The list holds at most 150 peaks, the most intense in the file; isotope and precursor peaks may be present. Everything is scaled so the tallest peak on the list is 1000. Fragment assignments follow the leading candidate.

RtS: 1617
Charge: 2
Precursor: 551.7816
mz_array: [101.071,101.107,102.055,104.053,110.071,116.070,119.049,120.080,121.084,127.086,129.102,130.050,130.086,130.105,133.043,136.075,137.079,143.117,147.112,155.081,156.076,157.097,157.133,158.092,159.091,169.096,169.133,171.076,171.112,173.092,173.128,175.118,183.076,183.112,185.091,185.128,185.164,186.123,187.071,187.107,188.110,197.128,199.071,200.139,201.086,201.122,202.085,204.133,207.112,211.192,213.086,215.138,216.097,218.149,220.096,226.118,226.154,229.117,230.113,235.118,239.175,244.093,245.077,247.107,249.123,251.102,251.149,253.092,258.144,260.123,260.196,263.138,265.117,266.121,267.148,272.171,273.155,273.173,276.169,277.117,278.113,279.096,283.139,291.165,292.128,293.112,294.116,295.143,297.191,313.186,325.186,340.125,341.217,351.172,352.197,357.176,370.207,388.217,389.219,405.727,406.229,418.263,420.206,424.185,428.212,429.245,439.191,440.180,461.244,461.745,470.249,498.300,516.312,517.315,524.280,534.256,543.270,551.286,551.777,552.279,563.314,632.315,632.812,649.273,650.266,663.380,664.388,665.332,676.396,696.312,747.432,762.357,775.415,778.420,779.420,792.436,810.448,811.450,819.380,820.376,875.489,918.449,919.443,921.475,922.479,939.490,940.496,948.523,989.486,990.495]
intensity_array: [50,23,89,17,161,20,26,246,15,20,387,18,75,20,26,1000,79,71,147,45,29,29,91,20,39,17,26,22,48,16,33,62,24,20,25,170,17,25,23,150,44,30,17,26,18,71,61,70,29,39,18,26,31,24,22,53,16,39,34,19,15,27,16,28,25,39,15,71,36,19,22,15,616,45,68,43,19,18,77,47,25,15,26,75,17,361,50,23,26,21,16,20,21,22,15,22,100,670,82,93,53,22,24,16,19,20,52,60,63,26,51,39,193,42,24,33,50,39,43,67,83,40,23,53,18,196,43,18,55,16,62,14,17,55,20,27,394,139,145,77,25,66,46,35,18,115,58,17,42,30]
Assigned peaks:
147.11  y(1)
204.13  y(2)
291.17  y(3)
388.22  y(4)
516.31  y(5)
663.38  y(6)
810.45  y(7)
405.73  y(7)^2
939.49  y(8)
470.25  y(8)^2
293.11  b(2)
440.18  b(3)
129.10  y(1)-H2O
130.09  y(1)-NH3
186.12  y(2)-H2O
187.11  y(2)-NH3
273.16  y(3)-H2O
370.21  y(4)-H2O
498.30  y(5)-H2O
792.44  y(7)-H2O
921.48  y(8)-H2O
461.24  y(8)-H2O^2
265.12  a(2)
543.27  p-NH3^2
551.78  p^2
157.10  int. PS-CO
185.09  int. PS
226.15  int. KP
249.12  int. EF-CO
267.15  int. FF-CO
276.17  int. FK
277.12  int. EF
295.14  int. FF
313.19  int. KPS
424.19  int. EFF
552.28  int. EFFK
101.11  K immonium
102.06  E immonium
120.08  F immonium
136.08  Y immonium
121.08  F immonium M+1
130.11  y(1)-H2O M+1
137.08  Y immonium M+1
188.11  y(2)-NH3 M+1
266.12  a(2) M+1
294.12  b(2) M+1
389.22  y(4) M+1
406.23  y(7)^2 M+1
461.75  y(8)-H2O^2 M+1
517.32  y(5) M+1
664.39  y(6) M+1
811.45  y(7) M+1
922.48  y(8)-H2O M+1
940.50  y(8) M+1
Peptide call: YEFFKPSGK
Estimated confidence: 99%
Alternative assignments: nothing close
Elemental formula: C54H75N11O14
Theoretical neutral mass: 1101.5495 Da
Precursor mass error: -0.8 ppm
Share of listed intensity explained: 66%
Backbone bonds with an ion: 8 of 8
Measured neutral mass: 1101.549 Da

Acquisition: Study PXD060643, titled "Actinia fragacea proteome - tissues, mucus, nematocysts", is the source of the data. The sample was sourced from Actinia fragacea. Sample details: extract: SDT buffer protein extract, trypsin digest. Proteolysis was carried out with trypsin. MS used: Q Exactive HF.